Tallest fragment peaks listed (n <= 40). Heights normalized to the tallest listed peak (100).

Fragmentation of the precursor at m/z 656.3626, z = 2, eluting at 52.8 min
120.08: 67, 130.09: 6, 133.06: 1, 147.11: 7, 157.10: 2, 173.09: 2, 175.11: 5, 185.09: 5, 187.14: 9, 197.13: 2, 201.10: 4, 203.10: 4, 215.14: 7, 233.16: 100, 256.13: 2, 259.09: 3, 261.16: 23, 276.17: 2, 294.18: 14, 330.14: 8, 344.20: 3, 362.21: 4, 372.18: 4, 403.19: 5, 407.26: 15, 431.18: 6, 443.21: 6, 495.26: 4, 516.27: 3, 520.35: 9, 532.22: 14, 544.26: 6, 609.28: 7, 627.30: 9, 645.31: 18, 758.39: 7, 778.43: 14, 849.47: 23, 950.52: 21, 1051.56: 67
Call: FITTAEEIIFK - 99%
Monoisotopic mass: 1310.7122 Da
Mass error: -1.2 ppm
Explained intensity: 82%
Bond coverage: 8 of 10
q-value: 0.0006
Order not fixed by the main ion series: F1-I2
Interpreted peaks:
120.08: F immonium
130.09: y1-NH3
147.11: y1
173.09: internal TA
175.11: internal TT-CO
185.09: internal TT-H2O
187.14: internal IT-CO
197.13: internal IT-H2O
203.10: internal TT
215.14: internal IT
233.16: a2
259.09: internal EE
261.16: b2
276.17: y2-H2O
294.18: y2
344.20: b3-H2O
362.21: b3
372.18: internal EEI
403.19: internal TTAE
407.26: y3
431.18: internal TAEE
520.35: y4
778.43: y6
849.47: y7
950.52: y8
1051.56: y9

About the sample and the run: Cleaved with trypsin.